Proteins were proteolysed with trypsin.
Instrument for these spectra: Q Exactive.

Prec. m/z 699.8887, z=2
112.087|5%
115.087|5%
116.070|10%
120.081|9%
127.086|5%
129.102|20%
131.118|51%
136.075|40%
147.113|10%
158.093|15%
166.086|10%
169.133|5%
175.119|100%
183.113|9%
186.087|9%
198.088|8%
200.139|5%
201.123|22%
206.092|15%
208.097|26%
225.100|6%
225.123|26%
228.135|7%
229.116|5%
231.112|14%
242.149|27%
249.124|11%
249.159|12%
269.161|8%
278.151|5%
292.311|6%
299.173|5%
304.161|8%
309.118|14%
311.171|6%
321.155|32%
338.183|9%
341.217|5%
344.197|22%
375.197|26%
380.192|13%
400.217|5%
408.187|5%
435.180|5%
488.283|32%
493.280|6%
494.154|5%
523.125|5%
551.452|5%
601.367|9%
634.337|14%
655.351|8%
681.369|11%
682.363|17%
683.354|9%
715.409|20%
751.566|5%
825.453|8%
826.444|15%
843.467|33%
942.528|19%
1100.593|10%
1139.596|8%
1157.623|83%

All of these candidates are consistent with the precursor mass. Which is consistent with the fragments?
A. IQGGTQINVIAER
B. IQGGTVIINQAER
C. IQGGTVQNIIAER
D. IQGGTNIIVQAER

Choose C, IQGGTVQNIIAER. Matched b and y ions per candidate: 9 for A, 9 for B, 12 for C and 9 for D.

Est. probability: 0.99
Fragment assignments:
175.12	y1+
304.16	y2+
375.20	y3+
488.28	y4+
601.37	y5+
715.41	y6+
843.47	y7+
942.53	y8+
1100.59	y10+
1157.62	y11+
242.15	b2+
299.17	b3+
158.09	y1-NH3+
825.45	y7-H2O+
826.44	y7-NH3+
634.34	y12-H2O++
225.12	b2-NH3+
338.18	b4-H2O+
183.11	internal TV-H2O
186.09	internal QG
200.14	internal VQ-CO
201.12	internal TV
228.14	internal VQ
341.22	internal NII
112.09	immonium R-NH3